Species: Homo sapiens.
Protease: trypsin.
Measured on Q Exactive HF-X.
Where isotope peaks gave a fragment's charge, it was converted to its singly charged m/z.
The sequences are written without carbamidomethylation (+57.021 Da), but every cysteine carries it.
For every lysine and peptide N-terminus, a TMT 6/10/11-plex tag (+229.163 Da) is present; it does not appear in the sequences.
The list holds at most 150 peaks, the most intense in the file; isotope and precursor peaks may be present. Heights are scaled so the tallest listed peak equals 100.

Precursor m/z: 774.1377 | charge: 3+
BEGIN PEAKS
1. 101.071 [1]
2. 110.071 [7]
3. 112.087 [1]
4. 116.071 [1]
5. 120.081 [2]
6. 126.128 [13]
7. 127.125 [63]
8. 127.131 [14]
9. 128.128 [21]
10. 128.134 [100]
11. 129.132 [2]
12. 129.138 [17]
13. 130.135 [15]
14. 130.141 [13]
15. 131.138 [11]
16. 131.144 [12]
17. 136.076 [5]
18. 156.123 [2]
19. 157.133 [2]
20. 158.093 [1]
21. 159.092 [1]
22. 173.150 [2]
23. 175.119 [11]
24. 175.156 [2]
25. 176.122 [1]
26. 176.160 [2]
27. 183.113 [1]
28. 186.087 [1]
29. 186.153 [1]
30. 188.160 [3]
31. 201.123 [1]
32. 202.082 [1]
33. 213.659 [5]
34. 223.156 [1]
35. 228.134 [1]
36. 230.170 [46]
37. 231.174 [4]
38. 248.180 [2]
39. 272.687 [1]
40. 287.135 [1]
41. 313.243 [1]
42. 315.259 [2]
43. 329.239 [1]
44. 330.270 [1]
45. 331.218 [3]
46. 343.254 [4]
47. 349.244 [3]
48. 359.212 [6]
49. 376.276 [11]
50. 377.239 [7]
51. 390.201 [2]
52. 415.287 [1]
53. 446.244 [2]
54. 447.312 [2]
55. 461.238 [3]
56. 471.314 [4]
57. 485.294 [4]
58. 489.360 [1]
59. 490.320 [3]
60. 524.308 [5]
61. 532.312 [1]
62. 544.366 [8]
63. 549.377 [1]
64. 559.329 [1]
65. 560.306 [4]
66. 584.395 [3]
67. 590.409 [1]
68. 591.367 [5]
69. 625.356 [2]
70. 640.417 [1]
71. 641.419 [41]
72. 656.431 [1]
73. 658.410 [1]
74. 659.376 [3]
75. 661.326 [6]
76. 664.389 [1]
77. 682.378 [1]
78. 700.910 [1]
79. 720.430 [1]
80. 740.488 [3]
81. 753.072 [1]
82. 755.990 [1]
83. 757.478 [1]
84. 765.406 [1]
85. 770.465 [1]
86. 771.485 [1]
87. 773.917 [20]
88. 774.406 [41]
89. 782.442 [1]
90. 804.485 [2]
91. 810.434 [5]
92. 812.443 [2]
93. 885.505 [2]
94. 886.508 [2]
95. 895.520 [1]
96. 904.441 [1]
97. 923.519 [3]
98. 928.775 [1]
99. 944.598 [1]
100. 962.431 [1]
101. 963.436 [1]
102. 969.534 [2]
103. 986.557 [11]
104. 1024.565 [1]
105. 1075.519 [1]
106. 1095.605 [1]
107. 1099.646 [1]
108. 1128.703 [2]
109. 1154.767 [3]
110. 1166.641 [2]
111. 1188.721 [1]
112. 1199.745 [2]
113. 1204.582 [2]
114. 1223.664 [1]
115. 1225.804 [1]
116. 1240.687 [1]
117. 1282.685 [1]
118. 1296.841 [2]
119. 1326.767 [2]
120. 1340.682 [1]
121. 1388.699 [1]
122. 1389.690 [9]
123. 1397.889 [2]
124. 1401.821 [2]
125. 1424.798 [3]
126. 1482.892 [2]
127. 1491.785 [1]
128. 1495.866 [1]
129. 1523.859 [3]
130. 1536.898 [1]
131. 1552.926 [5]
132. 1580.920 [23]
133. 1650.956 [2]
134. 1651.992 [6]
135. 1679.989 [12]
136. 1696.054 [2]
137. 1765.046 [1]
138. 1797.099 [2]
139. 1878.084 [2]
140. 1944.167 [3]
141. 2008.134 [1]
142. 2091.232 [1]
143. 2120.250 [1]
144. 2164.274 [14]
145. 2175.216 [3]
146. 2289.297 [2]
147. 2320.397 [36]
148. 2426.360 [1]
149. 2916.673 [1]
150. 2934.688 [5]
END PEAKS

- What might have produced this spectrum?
    FFTGQITAAGKVPPAK, secure

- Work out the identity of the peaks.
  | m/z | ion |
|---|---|
| 128.13 | tag reporter |
| 127.13 | tag reporter |
| 230.17 | tag ion |
| 641.42 | y(4)+ |
| 2320.40 | precursor+ |
| 1580.92 | b(11)+ |
| 128.13 | tag reporter |
| 129.14 | tag reporter |
| 130.14 | tag reporter |
| 127.13 | tag reporter |
| 126.13 | tag reporter |
| 130.14 | tag reporter |
| 1679.99 | b(12)+ |
| 131.14 | tag reporter |
| 131.14 | tag reporter |
| 376.28 | y(1)+ |
| 544.37 | y(3)+ |
| 377.24 | b(1)+ |
| 1651.99 | a(12)+ |
| 810.43 | b(5)+ |
| 1552.93 | a(11)+ |
| 524.31 | b(2)+ |
| 231.17 | tag ion isotope |
| 740.49 | y(5)+ |
| 923.52 | b(6)+ |
| 1154.77 | y(7)+ |
| 1944.17 | y(15)+ |
| 349.24 | a(1)+ |
| 1696.05 | y(13)+ |
| 1166.64 | b(9)+ |
| 625.36 | b(3)+ |
| 129.13 | tag reporter |
| 1397.89 | y(10)+ |
| 120.08 | immonium F |
| 447.31 | y(2)+ |
| 1296.84 | y(9)+ |
| 1797.10 | y(14)+ |
| 1095.61 | b(8)+ |
| 1024.57 | b(7)+ |
| 1225.80 | y(8)+ |
| 682.38 | b(4)+ |
| 101.07 | immonium Q |
| 640.42 | y(9)-NH3++ |
| 287.14 | internal-TGQ |
| 755.99 | y(11)++ |
| 782.44 | a(5)+ |
| 1223.66 | b(10)+ |
| 272.69 | y(3)++ |
| 549.38 | y(6)++ |
| 895.52 | a(6)+ |

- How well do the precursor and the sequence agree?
  From the calculated m/z, 774.1381, an error of -0.5 ppm follows.

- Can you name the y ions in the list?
  y1, y2, y3, y4, y5, y6, y7, y8, y9, y10, y11, y13, y14 and y15.

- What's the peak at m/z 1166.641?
  It is b(9)+ at m/z 1166.641: the first 9 residues (FFTGQITAA), charge 1+.